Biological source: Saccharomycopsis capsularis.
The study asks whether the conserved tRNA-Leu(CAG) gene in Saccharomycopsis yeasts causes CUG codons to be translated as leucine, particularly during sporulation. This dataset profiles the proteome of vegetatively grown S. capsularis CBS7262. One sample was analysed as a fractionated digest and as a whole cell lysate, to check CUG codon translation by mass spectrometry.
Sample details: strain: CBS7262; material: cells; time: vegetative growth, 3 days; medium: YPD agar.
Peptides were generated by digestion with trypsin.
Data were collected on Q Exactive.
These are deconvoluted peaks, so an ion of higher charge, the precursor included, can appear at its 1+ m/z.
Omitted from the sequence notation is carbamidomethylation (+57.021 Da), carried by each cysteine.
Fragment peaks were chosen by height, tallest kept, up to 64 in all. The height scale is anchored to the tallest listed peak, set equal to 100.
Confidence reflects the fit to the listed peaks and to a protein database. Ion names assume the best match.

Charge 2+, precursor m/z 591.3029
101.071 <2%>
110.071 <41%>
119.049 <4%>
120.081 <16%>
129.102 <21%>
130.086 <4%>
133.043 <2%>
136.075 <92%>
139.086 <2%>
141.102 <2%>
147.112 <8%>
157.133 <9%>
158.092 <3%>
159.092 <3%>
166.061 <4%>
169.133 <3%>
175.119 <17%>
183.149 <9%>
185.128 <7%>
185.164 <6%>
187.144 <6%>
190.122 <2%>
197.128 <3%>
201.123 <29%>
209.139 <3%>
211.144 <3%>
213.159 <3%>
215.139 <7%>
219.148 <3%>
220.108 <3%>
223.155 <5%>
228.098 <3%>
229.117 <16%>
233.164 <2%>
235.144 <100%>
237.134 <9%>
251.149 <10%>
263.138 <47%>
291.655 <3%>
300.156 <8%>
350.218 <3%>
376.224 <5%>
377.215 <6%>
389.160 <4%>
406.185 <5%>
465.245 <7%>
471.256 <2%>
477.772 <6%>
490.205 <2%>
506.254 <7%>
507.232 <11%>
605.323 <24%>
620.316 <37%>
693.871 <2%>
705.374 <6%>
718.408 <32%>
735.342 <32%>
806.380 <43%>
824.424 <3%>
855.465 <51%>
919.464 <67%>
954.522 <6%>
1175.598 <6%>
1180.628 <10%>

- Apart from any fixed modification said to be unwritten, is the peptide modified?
  No, nothing to report.

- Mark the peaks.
  175.12  y1
406.19  y3
507.23  y4
620.32  y5
735.34  y6
806.38  y7
919.46  y8
263.14  b2
376.22  b3
158.09  y1-NH3
389.16  y3-NH3
490.21  y4-NH3
235.14  a2
157.13  LA-CO internal
185.13  LA internal
185.16  VL-CO internal
187.14  IT-CO internal
197.13  IT-H2O internal
201.12  DI-CO internal
213.16  VL internal
215.14  IT internal
229.12  DI internal
300.16  LAD internal
133.04  immonium C(cam)
136.08  immonium Y

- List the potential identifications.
  YVLADITCAR (prob. 0.99)

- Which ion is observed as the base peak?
  Peak m/z 235.144 -> a2: the first 2 residues (YV), charge 1+, minus CO.

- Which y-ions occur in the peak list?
  y1, y3, y4, y5, y6, y7 and y8.

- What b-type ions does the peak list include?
  b2 and b3.

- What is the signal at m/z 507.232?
  What appears at m/z 507.232 is y4, namely the last 4 residues (TCAR), charge 1+.